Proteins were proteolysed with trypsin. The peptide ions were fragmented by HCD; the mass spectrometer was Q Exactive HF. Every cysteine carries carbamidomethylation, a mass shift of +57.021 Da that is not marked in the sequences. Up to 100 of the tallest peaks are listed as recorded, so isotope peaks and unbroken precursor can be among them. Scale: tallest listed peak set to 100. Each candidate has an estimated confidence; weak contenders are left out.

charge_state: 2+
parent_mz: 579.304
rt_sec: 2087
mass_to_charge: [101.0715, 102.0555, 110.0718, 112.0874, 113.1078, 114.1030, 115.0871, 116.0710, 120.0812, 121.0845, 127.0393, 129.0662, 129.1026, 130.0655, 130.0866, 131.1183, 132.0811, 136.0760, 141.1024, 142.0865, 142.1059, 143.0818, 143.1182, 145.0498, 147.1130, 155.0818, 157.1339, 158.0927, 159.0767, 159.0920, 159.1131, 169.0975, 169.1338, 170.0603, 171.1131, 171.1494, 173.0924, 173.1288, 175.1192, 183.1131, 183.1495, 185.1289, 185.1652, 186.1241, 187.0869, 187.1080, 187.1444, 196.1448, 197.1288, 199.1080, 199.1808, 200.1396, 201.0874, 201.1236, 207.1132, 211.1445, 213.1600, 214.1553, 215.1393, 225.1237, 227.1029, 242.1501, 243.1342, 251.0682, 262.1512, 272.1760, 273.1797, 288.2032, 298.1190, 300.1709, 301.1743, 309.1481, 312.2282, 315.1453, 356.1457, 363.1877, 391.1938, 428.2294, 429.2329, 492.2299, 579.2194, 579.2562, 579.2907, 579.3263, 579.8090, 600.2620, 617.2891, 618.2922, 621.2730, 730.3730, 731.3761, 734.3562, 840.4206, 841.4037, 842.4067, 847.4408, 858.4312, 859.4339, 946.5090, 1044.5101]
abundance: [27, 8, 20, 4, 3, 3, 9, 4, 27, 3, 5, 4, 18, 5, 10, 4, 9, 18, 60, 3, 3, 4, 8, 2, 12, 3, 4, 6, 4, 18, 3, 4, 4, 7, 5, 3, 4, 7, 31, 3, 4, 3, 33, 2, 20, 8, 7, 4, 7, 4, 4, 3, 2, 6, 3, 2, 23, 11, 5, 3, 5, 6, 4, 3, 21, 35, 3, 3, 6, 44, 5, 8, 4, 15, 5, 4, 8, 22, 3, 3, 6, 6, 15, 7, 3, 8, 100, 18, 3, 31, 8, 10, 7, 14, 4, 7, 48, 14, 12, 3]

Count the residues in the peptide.
9 residues in total.

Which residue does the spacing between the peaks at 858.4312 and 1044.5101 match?
Measured gap 186.0789 versus residue mass 186.0793: a match to tryptophan (W).

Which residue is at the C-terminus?
Arginine, i.e. R.

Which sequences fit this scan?
* LWQIPEQ[Deamidated]SR | secure, 99%

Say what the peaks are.
y5 617.2891
y7 858.4312
b2 300.1709
a2 272.1760
y1 175.1192
y6 730.3730
immonium Q 101.0715
b3 428.2294
y2 262.1512
immonium W 159.0920
y5 13C 618.2922
internal WQ 315.1453
y7 13C 859.4339
y7-NH3 841.4037
internal QI-CO 214.1553
y5-NH3 600.2620
immonium E 102.0555
y6 13C 731.3761
y3 391.1938
y5++ 309.1481
y7-H2O 840.4206
internal QI 242.1501
y1-NH3 158.0927
internal PEQ[Deamidated] 356.1457
internal PE 227.1029
b2 13C 301.1743
internal IP-CO 183.1495
immonium R-NH3 112.0874
y7-NH3 13C 842.4067
internal PE-CO 199.1080
b3 13C 429.2329
y8 1044.5101
a2 13C 273.1797
internal IP 211.1445

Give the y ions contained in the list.
y1, y2, y3, y5, y6, y7 and y8.

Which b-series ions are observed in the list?
b2 and b3.

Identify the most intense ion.
The ion y5 accounts for m/z 617.2891: the last 5 residues (PEQSR), charge 1+.